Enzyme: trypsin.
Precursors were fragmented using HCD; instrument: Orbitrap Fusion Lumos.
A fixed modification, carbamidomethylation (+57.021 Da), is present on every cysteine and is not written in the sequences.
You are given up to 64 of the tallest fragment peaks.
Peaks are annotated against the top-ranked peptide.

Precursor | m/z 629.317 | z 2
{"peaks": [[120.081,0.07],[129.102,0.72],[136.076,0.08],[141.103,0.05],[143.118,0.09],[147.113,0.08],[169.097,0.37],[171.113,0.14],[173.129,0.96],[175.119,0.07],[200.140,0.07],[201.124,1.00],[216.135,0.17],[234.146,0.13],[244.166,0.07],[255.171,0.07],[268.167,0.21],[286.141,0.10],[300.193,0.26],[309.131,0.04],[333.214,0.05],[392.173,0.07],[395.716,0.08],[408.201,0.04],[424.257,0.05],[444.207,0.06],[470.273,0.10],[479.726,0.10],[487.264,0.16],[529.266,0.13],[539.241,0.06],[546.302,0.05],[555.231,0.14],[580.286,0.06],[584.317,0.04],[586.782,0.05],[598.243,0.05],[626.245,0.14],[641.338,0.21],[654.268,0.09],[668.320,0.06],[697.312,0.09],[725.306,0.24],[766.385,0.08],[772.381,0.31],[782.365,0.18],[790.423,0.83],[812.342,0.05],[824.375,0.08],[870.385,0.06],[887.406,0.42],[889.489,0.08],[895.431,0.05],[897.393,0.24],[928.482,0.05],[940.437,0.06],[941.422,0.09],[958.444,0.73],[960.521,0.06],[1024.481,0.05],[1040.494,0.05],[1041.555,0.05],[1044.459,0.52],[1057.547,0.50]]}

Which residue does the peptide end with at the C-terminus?
That is lysine (K).

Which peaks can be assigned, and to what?
y1-H2O: 129.10
internal VA-CO: 143.12
y1: 147.11
internal VA: 171.11
a2: 173.13
b2: 201.12
y2-H2O: 216.14
y2: 234.15
internal VAD: 286.14
b3: 300.19
internal GNH: 309.13
y3: 333.21
internal GNHV: 408.20
y8 2+: 444.21
y4: 470.27
y9 2+: 479.73
y5: 584.32
y6: 641.34
y7: 772.38
y8-NH3: 870.39
y8: 887.41
y9-H2O: 940.44
y9-NH3: 941.42
y9: 958.44
y10-NH3: 1040.49

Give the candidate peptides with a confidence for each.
{"SLVADMGNHVSK": "99%"}

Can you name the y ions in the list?
y1, y2, y3, y4, y5, y6, y7, y8 and y9.

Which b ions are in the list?
b2 and b3.

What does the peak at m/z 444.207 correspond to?
The ion y8 2+ gives the peak at m/z 444.207; it corresponds to the last 8 residues (DMGNHVSK), charge 2+.